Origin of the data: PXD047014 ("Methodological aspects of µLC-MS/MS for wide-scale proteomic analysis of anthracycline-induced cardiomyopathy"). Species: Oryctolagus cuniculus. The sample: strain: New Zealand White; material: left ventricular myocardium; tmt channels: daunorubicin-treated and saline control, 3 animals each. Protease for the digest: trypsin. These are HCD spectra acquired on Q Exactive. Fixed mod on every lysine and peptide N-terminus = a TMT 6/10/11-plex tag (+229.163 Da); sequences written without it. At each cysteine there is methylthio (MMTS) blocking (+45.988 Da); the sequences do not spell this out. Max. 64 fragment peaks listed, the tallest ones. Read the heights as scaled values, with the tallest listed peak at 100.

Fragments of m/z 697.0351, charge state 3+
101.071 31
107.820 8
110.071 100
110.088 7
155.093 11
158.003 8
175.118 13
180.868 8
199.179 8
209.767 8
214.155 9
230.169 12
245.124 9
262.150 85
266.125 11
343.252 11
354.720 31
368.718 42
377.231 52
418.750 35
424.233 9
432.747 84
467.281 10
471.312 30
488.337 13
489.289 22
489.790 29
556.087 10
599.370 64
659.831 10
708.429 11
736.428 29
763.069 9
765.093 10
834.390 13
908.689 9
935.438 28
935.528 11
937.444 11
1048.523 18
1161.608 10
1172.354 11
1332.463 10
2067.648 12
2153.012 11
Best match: LQQHQLITVTM[+15.9949]SSDSR (confident, 99%)
Elemental formula: C84[13C]4H150N25[15N]O30S | Theoretical neutral mass: 2088.0836 Da | Mass error: -0.1 ppm | Explained intensity: 64% | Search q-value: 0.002 | From protein: Dihydrolipoamide acetyltransferase component of pyruvate dehydrogenase complex (PDHX, G1SU97) | Observed mass: 2088.083 Da | Order not shown by the fragments: I7-D14
Peaks accounted for:
175.118: y1
262.150: y2
343.252: b1
471.312: b2
599.370: b3
736.428: b4
368.718: b4²⁺
432.747: b5²⁺
489.289: b6²⁺
245.124: y2-NH3
834.390: y8-CH4SO
935.438: y9-CH4SO
1048.523: y10-CH4SO
1161.608: y11-CH4SO
424.233: b5-NH3²⁺
708.429: a4
266.125: QH internal
101.071: immonium Q
110.071: immonium H
230.169: whole tag